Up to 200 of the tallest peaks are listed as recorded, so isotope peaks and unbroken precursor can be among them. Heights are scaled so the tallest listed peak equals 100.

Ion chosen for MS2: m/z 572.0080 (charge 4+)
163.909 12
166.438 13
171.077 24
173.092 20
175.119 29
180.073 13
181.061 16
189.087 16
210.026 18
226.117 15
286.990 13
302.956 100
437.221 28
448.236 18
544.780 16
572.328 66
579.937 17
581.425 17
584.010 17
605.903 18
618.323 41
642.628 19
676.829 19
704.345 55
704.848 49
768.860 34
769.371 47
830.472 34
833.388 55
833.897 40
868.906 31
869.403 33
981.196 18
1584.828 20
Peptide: ESGSSTAEEGDFSKGPIRC[Carbamidomethyl]DR - highly likely
Modified residues: carbamidomethylation on C19 | Molecular formula: C91H145N29O38S | Explained intensity: 44% | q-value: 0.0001 | Precursor neutral mass: 2284.003 Da | Order not fixed by the main ion series: E1-T6, G10-D11, S13-K14, G15-D20
Matched peaks:
833.388,y14++
704.345,y12++
704.848,y12++ 13C
618.323,y10++
833.897,y14++ 13C
768.860,y13++
869.403,y15++ 13C
868.906,y15++
175.119,y1
437.221,y7++
189.087,a2
544.780,y9++

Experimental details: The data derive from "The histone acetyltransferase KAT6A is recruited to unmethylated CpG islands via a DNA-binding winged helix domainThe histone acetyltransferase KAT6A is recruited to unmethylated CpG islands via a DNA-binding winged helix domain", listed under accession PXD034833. Sample origin: Homo sapiens. The sample: strain: HEK293; material: cells; extract: FLAG immunoprecipitation. Enzymatic digestion was performed using trypsin. Instrument used: Q Exactive HF. Fragmentation used: HCD.